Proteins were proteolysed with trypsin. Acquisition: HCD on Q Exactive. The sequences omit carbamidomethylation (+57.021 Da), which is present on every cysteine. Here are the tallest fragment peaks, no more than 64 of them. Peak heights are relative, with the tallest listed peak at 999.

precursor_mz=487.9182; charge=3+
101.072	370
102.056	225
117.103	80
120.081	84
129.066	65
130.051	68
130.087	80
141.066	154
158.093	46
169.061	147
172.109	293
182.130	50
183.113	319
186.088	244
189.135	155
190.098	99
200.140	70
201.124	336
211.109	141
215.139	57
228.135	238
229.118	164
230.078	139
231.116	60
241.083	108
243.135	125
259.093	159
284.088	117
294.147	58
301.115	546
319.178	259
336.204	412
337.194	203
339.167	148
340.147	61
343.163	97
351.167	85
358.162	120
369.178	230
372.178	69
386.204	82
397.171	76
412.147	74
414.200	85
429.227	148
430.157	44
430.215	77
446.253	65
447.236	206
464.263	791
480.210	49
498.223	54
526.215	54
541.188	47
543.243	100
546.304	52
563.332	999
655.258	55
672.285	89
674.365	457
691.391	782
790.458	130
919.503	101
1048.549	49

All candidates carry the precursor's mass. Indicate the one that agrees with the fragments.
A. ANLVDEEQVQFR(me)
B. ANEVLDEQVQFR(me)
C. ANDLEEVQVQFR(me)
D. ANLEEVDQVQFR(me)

Best fit: C
b and y ion matches: 6 for A, 8 for B, 13 for C and 6 for D.

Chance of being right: 0.90
Fragment matches:
ion	m/z
imm(Q)	101.072
imm(E)	102.056
imm(F)	120.081
a2	158.093
b2-NH3	169.061
y1-NH3	172.109
b2	186.088
y1	189.135
internal VQ-CO	200.140
internal DL-CO	201.124
internal LE-CO	215.139
internal VQ	228.135
internal DL	229.118
internal ND	230.078
internal EE-H2O	241.083
internal LE	243.135
internal EE	259.093
b3-NH3	284.088
b3	301.115
y2-NH3	319.178
y2	336.204
internal NDL	343.163
internal DLE	358.162
internal LEE	372.178
a4	386.204
b4-NH3	397.171
b4	414.200
y3-H2O	446.253
y3-NH3	447.236
y3	464.263
b5-NH3	526.215
b5	543.243
y4-NH3	546.304
y4	563.332
b6-NH3	655.258
b6	672.285
y5-NH3	674.365
y5	691.391
y6	790.458
y7	919.503
y8	1048.549